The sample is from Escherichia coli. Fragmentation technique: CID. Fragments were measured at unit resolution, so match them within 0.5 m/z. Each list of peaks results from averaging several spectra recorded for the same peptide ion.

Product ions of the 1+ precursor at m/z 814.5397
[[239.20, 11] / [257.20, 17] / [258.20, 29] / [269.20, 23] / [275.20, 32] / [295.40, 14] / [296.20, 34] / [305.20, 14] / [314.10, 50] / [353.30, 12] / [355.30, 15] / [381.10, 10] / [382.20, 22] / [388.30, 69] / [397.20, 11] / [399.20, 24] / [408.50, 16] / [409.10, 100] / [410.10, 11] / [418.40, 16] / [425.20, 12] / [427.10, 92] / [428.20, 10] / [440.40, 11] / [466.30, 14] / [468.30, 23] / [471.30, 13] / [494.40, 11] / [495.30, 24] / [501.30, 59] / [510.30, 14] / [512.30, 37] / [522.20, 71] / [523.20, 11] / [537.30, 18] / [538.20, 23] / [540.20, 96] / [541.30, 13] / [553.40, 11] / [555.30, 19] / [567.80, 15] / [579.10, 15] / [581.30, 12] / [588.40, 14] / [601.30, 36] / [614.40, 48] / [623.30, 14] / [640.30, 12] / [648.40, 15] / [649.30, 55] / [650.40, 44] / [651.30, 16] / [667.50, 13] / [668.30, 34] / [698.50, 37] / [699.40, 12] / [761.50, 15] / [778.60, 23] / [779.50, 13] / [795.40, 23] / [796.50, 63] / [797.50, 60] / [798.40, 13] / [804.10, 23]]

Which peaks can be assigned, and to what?
mz,ion
275.20,y2
296.20,b3-H2O
314.10,b3
388.30,y3
399.20,a4
409.10,b4-H2O
410.10,b4-H2O iso1
427.10,b4
428.20,b4 iso1
501.30,y4
512.30,a5
522.20,b5-H2O
523.20,b5-H2O iso1
540.20,b5
541.30,b5 iso1
614.40,y5
640.30,a6
668.30,b6
796.50,p-H2O

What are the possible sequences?
SLLLLQK (0.99)

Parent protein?
D-methionine-binding lipoprotein MetQ (metQ, P28635), residues 145 to 151.

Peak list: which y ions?
y2, y3, y4 and y5.

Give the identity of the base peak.
That peak, m/z 409.10, is b4-H2O: the first 4 residues (SLLL), charge 1+ after loss of water.